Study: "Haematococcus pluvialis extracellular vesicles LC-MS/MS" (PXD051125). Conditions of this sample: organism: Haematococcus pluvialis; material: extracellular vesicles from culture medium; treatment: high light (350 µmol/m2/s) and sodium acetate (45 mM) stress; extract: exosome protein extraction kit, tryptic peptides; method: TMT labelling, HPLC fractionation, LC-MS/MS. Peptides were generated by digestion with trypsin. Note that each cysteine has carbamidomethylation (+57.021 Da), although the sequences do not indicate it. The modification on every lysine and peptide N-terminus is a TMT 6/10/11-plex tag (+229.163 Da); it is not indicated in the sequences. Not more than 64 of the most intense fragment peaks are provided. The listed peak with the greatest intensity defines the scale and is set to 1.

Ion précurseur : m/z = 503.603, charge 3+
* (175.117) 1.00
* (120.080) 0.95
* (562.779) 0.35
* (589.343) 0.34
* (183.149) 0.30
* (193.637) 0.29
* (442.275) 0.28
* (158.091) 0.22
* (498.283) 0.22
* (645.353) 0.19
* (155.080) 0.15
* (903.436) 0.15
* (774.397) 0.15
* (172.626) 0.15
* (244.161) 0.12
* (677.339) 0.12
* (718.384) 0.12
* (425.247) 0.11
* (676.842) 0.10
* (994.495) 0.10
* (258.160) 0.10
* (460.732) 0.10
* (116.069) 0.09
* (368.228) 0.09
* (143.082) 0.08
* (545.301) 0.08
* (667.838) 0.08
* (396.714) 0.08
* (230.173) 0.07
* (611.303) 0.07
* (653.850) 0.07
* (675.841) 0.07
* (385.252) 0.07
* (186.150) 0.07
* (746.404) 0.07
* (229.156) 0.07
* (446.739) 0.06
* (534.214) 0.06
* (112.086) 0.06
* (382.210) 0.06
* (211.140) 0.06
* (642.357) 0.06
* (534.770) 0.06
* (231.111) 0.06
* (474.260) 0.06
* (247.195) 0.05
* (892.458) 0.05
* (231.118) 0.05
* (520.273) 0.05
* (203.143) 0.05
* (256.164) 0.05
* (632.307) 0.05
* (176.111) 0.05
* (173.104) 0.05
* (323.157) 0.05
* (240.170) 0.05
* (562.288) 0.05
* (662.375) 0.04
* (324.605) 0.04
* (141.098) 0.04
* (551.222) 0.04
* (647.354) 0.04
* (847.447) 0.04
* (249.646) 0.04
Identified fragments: y1 at 175.117, imm(F) at 120.080, b7^2+ at 562.779, y5 at 589.343, internal PI-CO at 183.149, b1^2+ at 193.637, y4 at 442.275, y1-NH3 at 158.091, b2-NH3 at 498.283, b3-NH3 at 645.353, internal GP at 155.080, b5-NH3 at 903.436, b4-NH3 at 774.397, y6 at 718.384, y4-NH3 at 425.247, y8 at 994.495, b2^2+ at 258.160, b5^2+ at 460.732, y3-NH3 at 368.228, b9^2+ at 667.838, b8^2+ at 611.303, y3 at 385.252, imm(R-NH3) at 112.086, internal PI at 211.140, b3 at 662.375, b2-NH3^2+ at 249.646
Likeliest peptide: REFEEFGPIR
Confidence: secure
PTMs: only the fixed ones
Molecular formula: C66[13C]4H106N17[15N]O19
Explained intensity: 69%
Bonds covered: 9 of 9
Precursor neutral mass: 1507.787 Da